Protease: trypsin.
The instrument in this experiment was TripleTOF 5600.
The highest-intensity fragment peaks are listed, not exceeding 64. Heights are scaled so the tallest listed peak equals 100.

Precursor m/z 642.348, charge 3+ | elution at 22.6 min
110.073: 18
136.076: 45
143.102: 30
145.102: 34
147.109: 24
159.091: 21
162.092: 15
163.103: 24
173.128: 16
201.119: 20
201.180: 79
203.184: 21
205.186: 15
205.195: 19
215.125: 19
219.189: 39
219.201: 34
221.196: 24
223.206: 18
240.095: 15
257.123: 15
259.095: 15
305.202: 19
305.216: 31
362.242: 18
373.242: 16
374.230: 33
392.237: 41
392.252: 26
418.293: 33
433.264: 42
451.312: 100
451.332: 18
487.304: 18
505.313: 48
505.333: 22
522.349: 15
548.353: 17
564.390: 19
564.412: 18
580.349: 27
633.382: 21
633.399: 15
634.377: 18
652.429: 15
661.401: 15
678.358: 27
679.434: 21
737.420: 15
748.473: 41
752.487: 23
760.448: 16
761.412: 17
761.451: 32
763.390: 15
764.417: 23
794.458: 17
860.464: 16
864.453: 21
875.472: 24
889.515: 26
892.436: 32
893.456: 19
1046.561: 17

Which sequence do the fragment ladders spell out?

Precursor neutral mass is 1924.022 Da (m/z 642.348, charge state 3+).

y ions read from the C-terminal end; the starting point is water plus a proton (19.018):
y1 451.312: +432.294 = K(+304.21)
y2 580.349: +129.037 = E
y3 679.434: +99.085 = V
y4 794.458: +115.024 = D
Mass difference, last y ion to MH+: 1130.57 = residues not identified by this step

Stepping through the b ions from the N-terminus, beginning from a proton (1.007):
b1 392.252: +391.245 = S with the terminal +304.21
b2 505.333: +113.081 = L/I
b3 633.382: +128.049 = Q
b4 761.451: +128.069 = Q
b5 889.515: +128.064 = Q

From b 889.515, y 794.458 and the neutral mass: 242.06 = residues not identified by this step

Putting the steps together: [iTRAQ8plex]-SLQQQ[242.06]DVEK[iTRAQ8plex]. This is not a full sequence. Read L as L or I.

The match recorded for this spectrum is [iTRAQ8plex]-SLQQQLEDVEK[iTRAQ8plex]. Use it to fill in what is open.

- LE: calculated 242.127, observed 242.06
Peptide mass: 1924.073 Da (calculated).

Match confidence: 99%
Labelled peaks: y1 (451.31) | b4 (761.45) | cleaved tag (305.22) | y2 (580.35) | b1 (392.25) | b5 (889.52) | b2 (505.33) | y3 (679.43) | b3 (633.38) | y4 (794.46)